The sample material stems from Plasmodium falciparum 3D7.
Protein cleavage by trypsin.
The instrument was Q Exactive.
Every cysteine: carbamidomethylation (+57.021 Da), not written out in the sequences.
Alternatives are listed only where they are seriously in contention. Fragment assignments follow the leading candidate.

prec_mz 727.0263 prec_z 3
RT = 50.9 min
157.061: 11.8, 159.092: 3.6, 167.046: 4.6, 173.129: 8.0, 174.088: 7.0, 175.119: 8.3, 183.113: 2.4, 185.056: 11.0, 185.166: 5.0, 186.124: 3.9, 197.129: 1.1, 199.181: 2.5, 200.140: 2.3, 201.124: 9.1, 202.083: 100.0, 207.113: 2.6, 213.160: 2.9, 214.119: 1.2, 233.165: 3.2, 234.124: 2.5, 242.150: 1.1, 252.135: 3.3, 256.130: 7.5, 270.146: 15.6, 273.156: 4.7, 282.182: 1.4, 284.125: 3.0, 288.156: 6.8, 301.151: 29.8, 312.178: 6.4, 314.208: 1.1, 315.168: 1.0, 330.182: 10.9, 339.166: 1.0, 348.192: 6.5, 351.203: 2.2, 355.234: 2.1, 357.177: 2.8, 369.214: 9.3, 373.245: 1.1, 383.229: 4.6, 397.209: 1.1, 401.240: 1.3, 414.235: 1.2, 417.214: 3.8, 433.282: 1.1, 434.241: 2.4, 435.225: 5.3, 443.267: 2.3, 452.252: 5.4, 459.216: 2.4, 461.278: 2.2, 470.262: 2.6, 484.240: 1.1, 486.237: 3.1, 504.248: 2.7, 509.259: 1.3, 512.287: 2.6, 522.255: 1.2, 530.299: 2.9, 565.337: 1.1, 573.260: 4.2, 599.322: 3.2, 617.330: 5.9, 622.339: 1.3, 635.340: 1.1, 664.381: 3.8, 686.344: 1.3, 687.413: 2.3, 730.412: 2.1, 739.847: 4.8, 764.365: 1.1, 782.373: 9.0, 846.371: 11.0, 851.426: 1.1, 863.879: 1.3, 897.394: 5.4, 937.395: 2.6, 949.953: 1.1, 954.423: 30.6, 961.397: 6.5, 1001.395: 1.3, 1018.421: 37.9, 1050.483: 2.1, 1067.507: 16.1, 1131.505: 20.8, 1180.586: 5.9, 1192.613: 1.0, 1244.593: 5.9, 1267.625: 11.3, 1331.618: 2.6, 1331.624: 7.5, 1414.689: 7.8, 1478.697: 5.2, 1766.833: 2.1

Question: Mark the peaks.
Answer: b2 202.083; y8 1018.421; y8-CH4SO 954.423; b3 301.151; y9 1131.505; y9-CH4SO 1067.507; int(ISS-H2O) 270.146; y11-CH4SO 1267.625; y6 846.371; b2-NH3 185.056; int(SIF-H2O) 330.182; int(IS) 201.124; y6-CH4SO 782.373; y1 175.119; int(IS-CO) 173.129; y12-CH4SO 1414.689; a2 174.088; int(ISS) 288.156; y7 961.397; int(SIF) 348.192; y2 312.178; y10 1244.593; y10-CH4SO 1180.586; int(SSIF) 435.225; y12 1478.697; int(VI-CO) 185.166; y12++ 739.847; a3 273.156; y4 573.260; int(NV-CO) 186.124; b3-NH3 284.125; int(VI) 213.160; y11 1331.618; int(IS-H2O) 183.113; y3 459.216; int(IFSL) 461.278; y5-CH4SO 622.339; y8-NH3 1001.395; y4-CH4SO 509.259; y5 686.344; int(ISSI) 401.240; int(NV) 214.119; b4 414.235; b4-NH3 397.209; int(SLI) 314.208; b5-NH3 484.240

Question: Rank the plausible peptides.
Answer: SNVISSIFSLIGDCLNM(+15.99)HR
Reliability: 99%

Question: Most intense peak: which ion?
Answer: The identity of the m/z 202.083 peak is b2: the first 2 residues (SN), charge 1+.

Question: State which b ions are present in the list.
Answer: b2, b3 and b4.

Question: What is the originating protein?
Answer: Glutamate dehydrogenase, putative (PF3D7_0802000, Q8IAM0), residues 253 to 271.

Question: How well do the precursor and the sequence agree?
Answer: Calculation gives m/z 727.0260, hence an error of +0.4 ppm.